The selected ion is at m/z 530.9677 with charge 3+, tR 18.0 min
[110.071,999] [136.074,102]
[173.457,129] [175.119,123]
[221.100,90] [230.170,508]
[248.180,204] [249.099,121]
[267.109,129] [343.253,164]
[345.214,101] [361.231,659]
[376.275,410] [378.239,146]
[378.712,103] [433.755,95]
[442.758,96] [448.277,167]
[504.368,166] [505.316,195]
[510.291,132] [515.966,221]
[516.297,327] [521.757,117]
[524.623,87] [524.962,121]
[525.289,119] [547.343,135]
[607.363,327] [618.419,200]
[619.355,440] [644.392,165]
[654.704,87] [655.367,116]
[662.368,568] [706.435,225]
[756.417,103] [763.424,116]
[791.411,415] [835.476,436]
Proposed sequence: [TMT6plex]-IYTVEHNEK[TMT6plex] (confidence 99%)
Theoretical neutral mass: 1589.8819 Da
Cleavages seen: 7 of 8
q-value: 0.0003
Residues whose order the peaks leave open: Y2-T3
Annotated peaks: 110.071 immonium H, 136.074 immonium Y, 230.170 intact tag, 249.099 int. EH-H2O, 267.109 int. EH, 343.253 b1, 376.275 y1, 378.712 y4 2+, 505.316 y2, 524.962 precursor-H2O 3+, 525.289 precursor-NH3 3+, 607.363 b3, 619.355 y3, 706.435 b4, 756.417 y4, 835.476 b5

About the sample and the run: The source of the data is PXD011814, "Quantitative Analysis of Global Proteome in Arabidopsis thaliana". Source organism: Arabidopsis thaliana. Conditions of this sample: material: seedling. Enzyme used for proteolysis: trypsin. Acquisition details: instrument Q Exactive, fragmentation HCD.